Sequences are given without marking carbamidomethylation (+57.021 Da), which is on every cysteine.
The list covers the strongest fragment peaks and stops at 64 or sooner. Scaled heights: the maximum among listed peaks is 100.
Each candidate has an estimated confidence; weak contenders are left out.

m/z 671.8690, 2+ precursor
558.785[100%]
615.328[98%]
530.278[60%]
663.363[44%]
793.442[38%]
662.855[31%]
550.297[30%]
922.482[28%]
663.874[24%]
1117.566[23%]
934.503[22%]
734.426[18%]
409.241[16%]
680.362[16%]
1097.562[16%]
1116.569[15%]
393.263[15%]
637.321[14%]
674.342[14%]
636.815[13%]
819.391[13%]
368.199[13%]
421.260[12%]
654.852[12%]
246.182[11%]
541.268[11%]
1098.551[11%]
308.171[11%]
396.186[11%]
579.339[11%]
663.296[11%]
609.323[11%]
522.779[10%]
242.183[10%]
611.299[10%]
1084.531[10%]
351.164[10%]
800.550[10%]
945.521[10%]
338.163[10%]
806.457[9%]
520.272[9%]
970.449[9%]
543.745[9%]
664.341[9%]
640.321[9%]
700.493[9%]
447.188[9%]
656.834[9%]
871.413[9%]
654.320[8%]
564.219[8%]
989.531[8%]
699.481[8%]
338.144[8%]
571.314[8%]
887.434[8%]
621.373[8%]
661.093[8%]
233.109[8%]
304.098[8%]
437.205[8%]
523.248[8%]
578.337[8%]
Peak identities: 246.18 -> y2 | 308.17 -> internal-LGH | 393.26 -> a4 | 409.24 -> y3 | 421.26 -> b4 | 520.27 -> y4-H2O | 530.28 -> y9 2+ | 550.30 -> b5 | 558.79 -> y10 2+ | 609.32 -> y5 | 615.33 -> y11 2+ | 663.36 -> prec-NH3 2+ | 680.36 -> y6 | 734.43 -> b7 | 793.44 -> y7 | 922.48 -> y8 | 934.50 -> b9 | 1097.56 -> b10 | 1098.55 -> y10-H2O | 1116.57 -> y10
Proposed peptide: ILGHELAAEYVK (confidence 99%)
Theoretical neutral mass: 1341.7293 Da; Intensity explained: 55%; Bond coverage: 9 of 11

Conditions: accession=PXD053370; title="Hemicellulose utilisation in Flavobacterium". The sample material stems from Flavobacterium sp. F52. The sample: strain: DSM2064 (UW101); material: whole cells; medium: minimal A medium with xyloglucan. Digestion protease: trypsin. The mass spectrometer used for acquisition was Orbitrap Fusion.